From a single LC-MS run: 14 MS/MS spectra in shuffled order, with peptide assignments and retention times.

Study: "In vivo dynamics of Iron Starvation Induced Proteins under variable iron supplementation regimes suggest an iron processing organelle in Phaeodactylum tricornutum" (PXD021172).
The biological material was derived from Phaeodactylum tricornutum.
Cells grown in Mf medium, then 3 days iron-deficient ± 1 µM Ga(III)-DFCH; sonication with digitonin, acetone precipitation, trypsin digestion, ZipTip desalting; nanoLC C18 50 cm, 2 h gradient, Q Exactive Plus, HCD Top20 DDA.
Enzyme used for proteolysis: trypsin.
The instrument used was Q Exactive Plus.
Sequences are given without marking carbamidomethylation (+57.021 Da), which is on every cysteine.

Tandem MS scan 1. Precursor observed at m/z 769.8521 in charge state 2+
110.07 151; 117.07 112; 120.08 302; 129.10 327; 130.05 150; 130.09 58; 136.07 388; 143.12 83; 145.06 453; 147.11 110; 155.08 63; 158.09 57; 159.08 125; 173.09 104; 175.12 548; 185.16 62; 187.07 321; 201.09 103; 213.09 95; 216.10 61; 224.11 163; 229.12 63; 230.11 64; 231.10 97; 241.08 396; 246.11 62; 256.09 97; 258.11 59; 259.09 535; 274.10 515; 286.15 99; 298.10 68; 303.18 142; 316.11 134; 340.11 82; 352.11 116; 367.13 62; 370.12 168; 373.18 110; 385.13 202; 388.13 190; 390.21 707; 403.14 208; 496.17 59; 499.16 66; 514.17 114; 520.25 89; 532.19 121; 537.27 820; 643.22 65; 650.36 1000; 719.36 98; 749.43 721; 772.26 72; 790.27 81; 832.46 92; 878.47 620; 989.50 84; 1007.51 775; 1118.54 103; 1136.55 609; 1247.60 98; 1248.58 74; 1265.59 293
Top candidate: SGEEEEEVLFSQR, probability 99%
Peaks accounted for: 117.07 a2, 120.08 imm F, 145.06 b2, 158.09 y1-NH3, 159.08 int. GE-CO, 175.12 y1, 187.07 int. GE, 216.10 int. SQ, 229.12 int. EV, 231.10 int. EE-CO, 241.08 int. EE-H2O, 246.11 a3, 256.09 b3-H2O, 259.09 int. EE, 274.10 b3, 286.15 y2-NH3, 298.10 int. GEE-H2O, 303.18 y2, 316.11 int. GEE, 370.12 int. EEE-H2O, 373.18 y3-NH3, 385.13 b4-H2O, 388.13 int. EEE, 390.21 y3, 403.14 b4, 514.17 b5-H2O, 520.25 y4-NH3, 532.19 b5, 537.27 y4, 643.22 b6-H2O, 650.36 y5, 749.43 y6, 772.26 b7-H2O, 790.27 b7, 878.47 y7, 989.50 y8-H2O, 1007.51 y8, 1118.54 y9-H2O, 1136.55 y9, 1248.58 y10-NH3, 1265.59 y10
RT (min): 43.9

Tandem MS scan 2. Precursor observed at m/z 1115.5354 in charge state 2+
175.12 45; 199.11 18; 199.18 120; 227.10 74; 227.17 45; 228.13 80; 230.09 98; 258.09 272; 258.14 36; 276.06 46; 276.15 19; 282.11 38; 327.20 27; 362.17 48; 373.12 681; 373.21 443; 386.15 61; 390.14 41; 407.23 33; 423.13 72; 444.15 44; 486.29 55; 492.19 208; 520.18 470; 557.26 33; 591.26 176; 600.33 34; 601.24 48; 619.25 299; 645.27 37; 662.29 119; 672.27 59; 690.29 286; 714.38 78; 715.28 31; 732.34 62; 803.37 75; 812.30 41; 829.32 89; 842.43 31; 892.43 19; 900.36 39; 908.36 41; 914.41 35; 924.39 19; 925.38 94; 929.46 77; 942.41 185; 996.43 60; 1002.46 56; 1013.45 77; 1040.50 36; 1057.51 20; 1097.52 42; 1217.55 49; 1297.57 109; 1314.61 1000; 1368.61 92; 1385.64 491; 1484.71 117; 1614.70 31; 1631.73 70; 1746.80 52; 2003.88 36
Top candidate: IIPCDFVAPCQSQNNLPEK, probability 99%
Peaks accounted for: 199.11 int. PE-CO, 199.18 a2, 227.10 int. PE, 227.17 b2, 228.13 int. NL, 230.09 int. PC-CO, 258.09 int. PC, 258.14 y2-H2O, 276.06 int. CD, 276.15 y2, 362.17 int. DFV, 373.12 int. PCD, 373.21 y3, 386.15 int. PCQ, 423.13 int. CDF, 486.29 y4, 520.18 int. PCDF, 600.33 y5, 601.24 int. PCQSQ, 619.25 int. PCDFV, 690.29 int. PCDFVA, 714.38 y6, 715.28 int. PCQSQN, 842.43 y7, 929.46 y8, 1002.46 y17 2+, 1040.50 y9-NH3, 1057.51 y9, 1217.55 y10, 1297.57 y11-NH3, 1314.61 y11, 1368.61 y12-NH3, 1385.64 y12, 1484.71 y13, 1746.80 y15, 2003.88 y17
RT (min): 50.7

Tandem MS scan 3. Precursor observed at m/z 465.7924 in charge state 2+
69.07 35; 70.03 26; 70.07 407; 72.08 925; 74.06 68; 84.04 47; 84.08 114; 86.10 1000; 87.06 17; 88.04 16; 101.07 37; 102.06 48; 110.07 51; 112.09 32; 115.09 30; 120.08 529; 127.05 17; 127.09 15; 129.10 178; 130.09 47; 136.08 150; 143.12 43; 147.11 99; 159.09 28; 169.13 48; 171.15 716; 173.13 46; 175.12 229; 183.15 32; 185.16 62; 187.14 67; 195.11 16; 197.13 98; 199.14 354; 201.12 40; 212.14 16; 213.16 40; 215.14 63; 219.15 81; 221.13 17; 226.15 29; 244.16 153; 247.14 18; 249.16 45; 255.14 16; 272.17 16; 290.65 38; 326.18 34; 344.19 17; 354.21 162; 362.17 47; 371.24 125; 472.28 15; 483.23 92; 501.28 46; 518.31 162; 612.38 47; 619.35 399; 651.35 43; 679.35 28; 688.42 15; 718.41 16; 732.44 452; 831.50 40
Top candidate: VVITFPVR, probability 98%
Peaks accounted for: 70.07 imm P, 72.08 imm V, 74.06 imm T, 86.10 imm L/I, 112.09 imm R-NH3, 120.08 imm F, 169.13 int. PV-CO, 171.15 a2, 175.12 y1, 185.16 int. VI-CO, 187.14 int. IT-CO, 197.13 int. PV, 199.14 b2, 213.16 int. VI, 215.14 int. IT, 344.19 int. FPV, 354.21 y3-NH3, 371.24 y3, 501.28 y4-NH3, 518.31 y4, 619.35 y5, 732.44 y6, 831.50 y7
RT (min): 48.6

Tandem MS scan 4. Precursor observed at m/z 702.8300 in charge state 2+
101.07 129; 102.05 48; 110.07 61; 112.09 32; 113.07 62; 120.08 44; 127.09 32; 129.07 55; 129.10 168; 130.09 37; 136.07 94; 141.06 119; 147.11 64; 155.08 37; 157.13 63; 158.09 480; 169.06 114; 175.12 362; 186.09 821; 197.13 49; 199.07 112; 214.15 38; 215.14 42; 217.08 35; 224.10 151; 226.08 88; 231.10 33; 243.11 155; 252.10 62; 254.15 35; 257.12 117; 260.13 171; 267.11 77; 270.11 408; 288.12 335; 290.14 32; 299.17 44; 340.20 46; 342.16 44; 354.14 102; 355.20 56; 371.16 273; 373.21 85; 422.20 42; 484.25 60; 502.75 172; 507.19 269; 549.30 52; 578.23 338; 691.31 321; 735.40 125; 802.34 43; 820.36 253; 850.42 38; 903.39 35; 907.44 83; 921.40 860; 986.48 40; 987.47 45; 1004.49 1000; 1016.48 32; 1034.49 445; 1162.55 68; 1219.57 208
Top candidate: NAGQITELAGCDR, probability 99%
Peaks accounted for: 101.07 imm Q, 102.05 imm E, 112.09 imm R-NH3, 129.07 int. AG, 158.09 a2, 169.06 b2-NH3, 175.12 y1, 186.09 b2, 197.13 int. IT-H2O, 215.14 int. IT, 226.08 b3-NH3, 231.10 int. TE, 243.11 b3, 257.12 int. AGQ, 290.14 y2, 299.17 int. GQI, 354.14 b4-NH3, 371.16 b4, 484.25 b5, 507.19 y4, 578.23 y5, 691.31 y6, 802.34 y7-H2O, 820.36 y7, 903.39 y8-H2O, 921.40 y8, 1016.48 y9-H2O, 1034.49 y9, 1162.55 y10, 1219.57 y11
Likely also present: ESAIPGDSVTSVSR/2 at m/z 702.85, with 217.08 b2, 288.12 b3, 549.30 y5, 735.40 y7, 850.42 y8, 907.44 y9, 1004.49 y10
RT (min): 31.9

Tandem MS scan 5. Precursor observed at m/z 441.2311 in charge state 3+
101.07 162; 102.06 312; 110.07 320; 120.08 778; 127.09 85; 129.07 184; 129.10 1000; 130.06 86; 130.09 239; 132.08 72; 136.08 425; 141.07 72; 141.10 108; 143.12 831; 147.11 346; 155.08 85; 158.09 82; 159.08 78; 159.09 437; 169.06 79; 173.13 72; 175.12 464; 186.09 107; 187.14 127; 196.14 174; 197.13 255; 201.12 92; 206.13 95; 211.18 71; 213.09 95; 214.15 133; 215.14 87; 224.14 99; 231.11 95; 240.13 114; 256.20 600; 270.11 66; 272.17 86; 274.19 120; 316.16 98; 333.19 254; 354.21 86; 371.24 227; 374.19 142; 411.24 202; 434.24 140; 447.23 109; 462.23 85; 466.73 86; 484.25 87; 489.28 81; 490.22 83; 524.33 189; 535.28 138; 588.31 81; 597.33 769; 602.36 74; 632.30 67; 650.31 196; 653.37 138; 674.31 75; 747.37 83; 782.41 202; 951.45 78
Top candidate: IKEFGPDTTWK, probability 99%
Peaks accounted for: 102.06 imm E, 120.08 imm F, 129.10 y1-H2O, 130.09 y1-NH3, 147.11 y1, 159.09 imm W, 270.11 int. GPD, 316.16 y2-NH3, 333.19 y2, 374.19 y6 2+, 434.24 y3, 462.23 int. KEFG, 535.28 y4, 632.30 y5-H2O, 650.31 y5, 747.37 y6, 951.45 y8
Likely also present: QLLGQEELHVR/3 at m/z 441.25, with 175.12 y1, 274.19 y2, 411.24 y3, 524.33 y4, 653.37 y5, 782.41 y6
RT (min): 32.7

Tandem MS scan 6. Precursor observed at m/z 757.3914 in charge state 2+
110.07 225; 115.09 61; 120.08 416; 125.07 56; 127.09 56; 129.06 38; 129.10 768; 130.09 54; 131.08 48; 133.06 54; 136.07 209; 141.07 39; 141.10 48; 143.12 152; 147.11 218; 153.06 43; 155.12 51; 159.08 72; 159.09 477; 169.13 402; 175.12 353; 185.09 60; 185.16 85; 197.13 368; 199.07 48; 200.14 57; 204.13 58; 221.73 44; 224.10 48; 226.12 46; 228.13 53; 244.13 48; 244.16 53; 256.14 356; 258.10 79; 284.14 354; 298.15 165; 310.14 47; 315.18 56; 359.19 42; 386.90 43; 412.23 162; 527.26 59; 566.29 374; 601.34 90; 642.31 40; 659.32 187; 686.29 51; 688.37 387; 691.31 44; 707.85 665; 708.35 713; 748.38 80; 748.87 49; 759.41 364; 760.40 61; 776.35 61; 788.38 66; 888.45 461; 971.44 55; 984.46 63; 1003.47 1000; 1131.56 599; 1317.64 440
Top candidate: VPWKDEASGNAIAR, probability 99%
Peaks accounted for: 159.09 imm W, 169.13 a2, 175.12 y1, 197.13 b2, 256.14 int. PW-CO, 284.14 int. PW, 315.18 int. WK, 412.23 int. PWK, 527.26 int. PWKD, 566.29 y11 2+, 601.34 y6, 659.32 y12 2+, 688.37 y7, 707.85 y13 2+, 708.35 y13 2+ 13C, 748.38 p-H2O 2+, 748.87 p-NH3 2+, 759.41 y8, 888.45 y9, 1003.47 y10, 1131.56 y11, 1317.64 y12
RT (min): 27.2

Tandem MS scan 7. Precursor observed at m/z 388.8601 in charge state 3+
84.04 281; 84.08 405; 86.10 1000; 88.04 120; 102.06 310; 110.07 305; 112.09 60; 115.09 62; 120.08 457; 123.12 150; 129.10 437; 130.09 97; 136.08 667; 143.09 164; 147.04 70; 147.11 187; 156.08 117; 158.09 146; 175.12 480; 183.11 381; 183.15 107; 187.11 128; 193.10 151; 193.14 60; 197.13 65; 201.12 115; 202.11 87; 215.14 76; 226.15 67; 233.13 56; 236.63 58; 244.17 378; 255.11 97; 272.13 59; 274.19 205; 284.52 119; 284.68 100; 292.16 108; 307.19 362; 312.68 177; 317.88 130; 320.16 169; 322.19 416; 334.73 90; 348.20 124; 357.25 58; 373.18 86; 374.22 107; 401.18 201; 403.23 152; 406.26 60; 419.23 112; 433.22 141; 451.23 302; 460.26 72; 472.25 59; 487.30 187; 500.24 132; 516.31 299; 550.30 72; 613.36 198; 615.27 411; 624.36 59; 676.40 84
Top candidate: DREVDVEFR, probability 99%
Peaks accounted for: 84.04 imm E-H2O, 88.04 a1, 102.06 imm E, 112.09 imm R-NH3, 120.08 imm F, 158.09 y1-NH3, 175.12 y1, 255.11 b2-NH3, 272.13 b2, 322.19 y2, 373.18 a3, 401.18 b3, 433.22 y3-H2O, 451.23 y3, 472.25 a4, 500.24 b4, 550.30 y4, 615.27 b5
RT (min): 28.1

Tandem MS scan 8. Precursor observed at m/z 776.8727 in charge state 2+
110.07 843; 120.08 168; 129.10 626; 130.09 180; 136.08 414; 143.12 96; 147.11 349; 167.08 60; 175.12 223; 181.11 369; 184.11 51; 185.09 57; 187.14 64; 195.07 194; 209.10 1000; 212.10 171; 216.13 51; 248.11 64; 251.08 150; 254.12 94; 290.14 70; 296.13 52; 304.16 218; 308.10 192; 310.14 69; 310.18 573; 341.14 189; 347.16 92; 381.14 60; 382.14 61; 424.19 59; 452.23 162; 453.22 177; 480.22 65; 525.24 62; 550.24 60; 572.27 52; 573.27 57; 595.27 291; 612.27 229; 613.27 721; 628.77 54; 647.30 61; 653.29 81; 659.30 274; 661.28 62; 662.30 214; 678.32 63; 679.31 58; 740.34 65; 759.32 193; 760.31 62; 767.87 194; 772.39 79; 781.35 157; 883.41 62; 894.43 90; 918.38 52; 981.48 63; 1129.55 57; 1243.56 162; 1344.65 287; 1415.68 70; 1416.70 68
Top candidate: HASQTQQLSFDYK, probability 99%
Peaks accounted for: 110.07 imm H, 120.08 imm F, 129.10 y1-H2O, 130.09 y1-NH3, 136.08 imm Y, 147.11 y1, 181.11 a2, 209.10 b2, 296.13 b3, 310.18 y2, 424.19 b4, 525.24 b5, 572.27 y4, 613.27 b11-H2O 2+, 653.29 b6, 659.30 y5, 767.87 p-H2O 2+, 772.39 y6, 781.35 b7, 883.41 y7-NH3, 894.43 b8, 981.48 b9, 1129.55 y9, 1243.56 b11, 1344.65 y11, 1415.68 y12
RT (min): 27.3

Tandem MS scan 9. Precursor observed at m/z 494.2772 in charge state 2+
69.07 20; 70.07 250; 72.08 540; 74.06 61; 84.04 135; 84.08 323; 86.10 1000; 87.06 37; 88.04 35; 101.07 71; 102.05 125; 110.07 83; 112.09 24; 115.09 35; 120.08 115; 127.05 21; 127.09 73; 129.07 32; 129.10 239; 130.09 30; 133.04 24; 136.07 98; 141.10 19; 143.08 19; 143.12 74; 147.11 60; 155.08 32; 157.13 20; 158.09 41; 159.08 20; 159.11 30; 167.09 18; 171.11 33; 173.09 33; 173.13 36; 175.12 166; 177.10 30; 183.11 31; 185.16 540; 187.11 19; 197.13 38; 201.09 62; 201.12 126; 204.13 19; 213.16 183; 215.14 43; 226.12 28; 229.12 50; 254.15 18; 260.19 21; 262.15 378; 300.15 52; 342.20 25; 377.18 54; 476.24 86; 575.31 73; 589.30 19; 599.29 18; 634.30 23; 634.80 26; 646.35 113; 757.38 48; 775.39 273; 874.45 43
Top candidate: LVEAVVDSR, probability 99%
Peaks accounted for: 72.08 imm V, 84.04 imm E-H2O, 86.10 imm L/I, 88.04 imm D, 102.05 imm E, 112.09 imm R-NH3, 143.12 int. AV-CO, 158.09 y1-NH3, 171.11 int. AV, 173.09 int. EA-CO, 175.12 y1, 185.16 a2, 201.09 int. EA, 201.12 int. VE-CO, 213.16 b2, 229.12 int. VE, 262.15 y2, 300.15 int. VEA, 342.20 b3, 377.18 y3, 476.24 y4, 575.31 y5, 646.35 y6, 757.38 y7-H2O, 775.39 y7, 874.45 y8
RT (min): 26.9

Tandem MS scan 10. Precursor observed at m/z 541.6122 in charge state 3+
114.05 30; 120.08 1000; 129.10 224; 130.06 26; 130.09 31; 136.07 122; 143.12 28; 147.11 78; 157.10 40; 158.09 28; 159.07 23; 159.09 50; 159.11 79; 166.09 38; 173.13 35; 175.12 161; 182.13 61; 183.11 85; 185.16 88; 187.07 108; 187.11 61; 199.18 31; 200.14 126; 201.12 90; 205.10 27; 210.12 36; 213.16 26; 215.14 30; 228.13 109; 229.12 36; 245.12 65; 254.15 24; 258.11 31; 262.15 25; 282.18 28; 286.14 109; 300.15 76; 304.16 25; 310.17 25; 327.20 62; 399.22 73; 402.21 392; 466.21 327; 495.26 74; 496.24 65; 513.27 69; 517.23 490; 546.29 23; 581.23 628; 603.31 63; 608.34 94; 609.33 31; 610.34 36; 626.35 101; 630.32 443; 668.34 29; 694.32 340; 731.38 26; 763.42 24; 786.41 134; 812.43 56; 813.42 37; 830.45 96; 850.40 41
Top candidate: QVVGELFGVIDGM[+15.9949]SR, probability 99%
Peaks accounted for: 120.08 imm F, 129.10 int. VG-CO, 157.10 int. VG, 158.09 y1-NH3, 159.07 int. GE-CO, 175.12 y1, 185.16 int. VI-CO, 187.07 int. GE, 200.14 a2, 201.12 int. ID-CO, 205.10 y3 2+, 210.12 b2-H2O, 213.16 int. VI, 228.13 b2, 229.12 int. ID, 245.12 y2-NH3, 262.15 y2, 286.14 int. VGE, 300.15 int. GEL, 304.16 int. FGV, 310.17 b3-NH3, 327.20 b3, 399.22 int. VGEL, 402.21 y4-CH4SO, 466.21 y4, 495.26 b5-H2O, 496.24 b5-NH3, 513.27 b5, 517.23 y5-CH4SO, 581.23 y5, 608.34 b6-H2O, 609.33 b6-NH3, 626.35 b6, 630.32 y6-CH4SO, 694.32 y6, 786.41 y8-CH4SO, 812.43 b8-H2O, 813.42 b8-NH3, 830.45 b8, 850.40 y8
RT (min): 65.5

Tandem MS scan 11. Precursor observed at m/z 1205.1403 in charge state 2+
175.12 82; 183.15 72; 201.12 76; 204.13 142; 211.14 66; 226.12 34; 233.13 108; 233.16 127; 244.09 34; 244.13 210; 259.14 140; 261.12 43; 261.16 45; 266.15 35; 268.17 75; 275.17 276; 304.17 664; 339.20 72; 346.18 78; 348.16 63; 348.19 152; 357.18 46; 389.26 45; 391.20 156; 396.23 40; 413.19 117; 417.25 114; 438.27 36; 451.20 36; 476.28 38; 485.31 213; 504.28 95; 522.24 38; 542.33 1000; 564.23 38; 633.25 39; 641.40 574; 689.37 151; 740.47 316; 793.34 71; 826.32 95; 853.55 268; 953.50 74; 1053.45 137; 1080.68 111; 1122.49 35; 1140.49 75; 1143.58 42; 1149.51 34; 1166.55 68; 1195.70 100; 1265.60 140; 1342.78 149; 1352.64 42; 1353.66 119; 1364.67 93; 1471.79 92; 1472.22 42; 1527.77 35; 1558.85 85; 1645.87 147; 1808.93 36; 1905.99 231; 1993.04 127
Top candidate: GVFISPYSSEFDNILVVGPIAGK, probability 99%
Peaks accounted for: 183.15 int. PI-CO, 201.12 int. IS, 204.13 y2, 211.14 int. PI, 233.13 int. PY-CO, 233.16 int. FI-CO, 261.12 int. PY, 261.16 int. FI, 268.17 int. GPI, 275.17 y3, 304.17 b3, 339.20 int. GPIA, 348.16 int. SPY, 348.19 int. FIS, 389.26 a4, 417.25 b4, 476.28 a5, 485.31 y5, 504.28 b5, 542.33 y6, 564.23 int. PYSSE, 641.40 y7, 740.47 y8, 853.55 y9, 953.50 y18 2+, 1080.68 y11, 1195.70 y12, 1342.78 y13, 1558.85 y15, 1645.87 y16, 1808.93 y17, 1905.99 y18, 1993.04 y19
RT (min): 82.6

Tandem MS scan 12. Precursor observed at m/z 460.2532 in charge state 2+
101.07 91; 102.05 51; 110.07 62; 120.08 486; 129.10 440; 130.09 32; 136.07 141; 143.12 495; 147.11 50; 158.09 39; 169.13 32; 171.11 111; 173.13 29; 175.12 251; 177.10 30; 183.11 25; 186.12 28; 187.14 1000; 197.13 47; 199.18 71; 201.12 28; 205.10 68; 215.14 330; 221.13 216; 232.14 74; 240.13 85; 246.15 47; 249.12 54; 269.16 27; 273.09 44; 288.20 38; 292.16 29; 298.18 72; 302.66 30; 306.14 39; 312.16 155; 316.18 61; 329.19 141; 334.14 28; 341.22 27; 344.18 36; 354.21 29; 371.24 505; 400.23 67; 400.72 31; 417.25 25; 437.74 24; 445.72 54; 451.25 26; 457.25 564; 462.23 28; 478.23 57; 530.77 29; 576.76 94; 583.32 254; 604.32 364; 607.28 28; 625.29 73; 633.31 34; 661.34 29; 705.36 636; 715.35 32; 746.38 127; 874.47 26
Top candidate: TLTFGAPGR, probability 99%
Peaks accounted for: 120.08 imm F, 158.09 y1-NH3, 175.12 y1, 177.10 int. FG-CO, 187.14 a2, 197.13 b2-H2O, 205.10 int. FG, 215.14 b2, 221.13 int. TF-CO, 232.14 y2, 249.12 int. TF, 298.18 b3-H2O, 302.66 y6 2+, 306.14 int. TFG, 312.16 y3-NH3, 316.18 b3, 329.19 y3, 344.18 y7-H2O 2+, 400.23 y4, 400.72 y8-H2O 2+, 451.25 p-H2O 2+, 457.25 y5, 604.32 y6, 705.36 y7
RT (min): 32.8

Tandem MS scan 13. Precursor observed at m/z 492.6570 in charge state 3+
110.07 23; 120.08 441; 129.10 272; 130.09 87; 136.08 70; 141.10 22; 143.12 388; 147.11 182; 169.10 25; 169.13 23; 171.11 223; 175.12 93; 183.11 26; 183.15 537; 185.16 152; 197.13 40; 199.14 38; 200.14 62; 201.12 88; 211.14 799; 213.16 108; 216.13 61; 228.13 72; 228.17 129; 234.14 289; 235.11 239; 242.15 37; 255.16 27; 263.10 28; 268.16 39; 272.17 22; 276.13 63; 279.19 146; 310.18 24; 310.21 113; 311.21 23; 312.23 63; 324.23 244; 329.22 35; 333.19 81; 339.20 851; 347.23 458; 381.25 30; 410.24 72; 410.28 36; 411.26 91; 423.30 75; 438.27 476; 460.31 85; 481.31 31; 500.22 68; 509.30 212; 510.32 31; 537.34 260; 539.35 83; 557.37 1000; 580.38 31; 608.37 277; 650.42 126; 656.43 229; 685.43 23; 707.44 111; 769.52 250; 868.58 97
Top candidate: VAPLQVVIVPIISK, probability 99%
Peaks accounted for: 129.10 y1-H2O, 130.09 y1-NH3, 141.10 int. AP-CO, 143.12 a2, 147.11 y1, 169.10 int. AP, 169.13 int. VP-CO, 171.11 b2, 183.11 int. IS-H2O, 183.15 int. PL-CO, 185.16 int. VI-CO, 197.13 int. VP, 199.14 int. VV, 200.14 int. QV-CO, 201.12 int. IS, 211.14 int. PL, 213.16 int. VI, 216.13 y2-H2O, 228.13 int. QV, 234.14 y2, 242.15 int. LQ, 268.16 b3, 279.19 y5 2+, 310.21 int. IVP, 312.23 int. VVI, 324.23 int. PII, 329.22 y3-H2O, 339.20 int. PLQ, 347.23 y3, 381.25 b4, 410.24 int. APLQ, 411.26 int. PIIS, 423.30 int. IVPI, 438.27 int. PLQV, 460.31 y4, 481.31 a5, 509.30 b5, 537.34 int. PLQVV, 539.35 y5-H2O, 557.37 y5, 580.38 a6, 608.37 b6, 650.42 int. PLQVVI, 656.43 y6, 707.44 b7, 769.52 y7, 868.58 y8
RT (min): 71.0

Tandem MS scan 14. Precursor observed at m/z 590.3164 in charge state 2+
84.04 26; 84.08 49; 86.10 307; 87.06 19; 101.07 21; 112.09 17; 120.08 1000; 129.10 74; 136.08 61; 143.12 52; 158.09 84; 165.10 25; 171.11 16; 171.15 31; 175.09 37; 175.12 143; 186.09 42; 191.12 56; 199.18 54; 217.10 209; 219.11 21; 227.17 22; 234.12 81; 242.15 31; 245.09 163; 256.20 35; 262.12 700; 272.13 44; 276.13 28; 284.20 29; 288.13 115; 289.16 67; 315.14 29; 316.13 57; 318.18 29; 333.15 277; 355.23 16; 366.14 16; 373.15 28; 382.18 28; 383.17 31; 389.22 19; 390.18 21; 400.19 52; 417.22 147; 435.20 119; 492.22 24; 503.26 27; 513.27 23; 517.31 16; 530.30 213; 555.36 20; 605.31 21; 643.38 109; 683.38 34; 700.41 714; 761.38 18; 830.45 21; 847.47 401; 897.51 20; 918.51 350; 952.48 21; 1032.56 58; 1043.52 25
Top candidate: FNAFGLIQNR, probability 99%
Peaks accounted for: 84.04 imm Q-NH3, 86.10 imm L/I, 87.06 imm N, 101.07 imm Q, 112.09 imm R-NH3, 120.08 imm F, 143.12 int. GL-CO, 158.09 y1-NH3, 171.11 int. GL, 175.12 y1, 186.09 int. NA, 191.12 int. AF-CO, 199.18 int. LI-CO, 219.11 int. AF, 227.17 int. LI, 234.12 a2, 242.15 int. IQ, 245.09 b2-NH3, 262.12 b2, 272.13 y2-NH3, 276.13 int. AFG, 284.20 int. GLI, 289.16 y2, 315.14 b3-H2O, 316.13 b3-NH3, 318.18 int. FGL, 333.15 b3, 355.23 int. LIQ, 389.22 int. AFGL, 390.18 int. NAFG, 400.19 y3-NH3, 417.22 y3, 513.27 y4-NH3, 530.30 y4, 643.38 y5, 683.38 y6-NH3, 700.41 y6, 830.45 y7-NH3, 847.47 y7, 918.51 y8, 1032.56 y9
RT (min): 56.1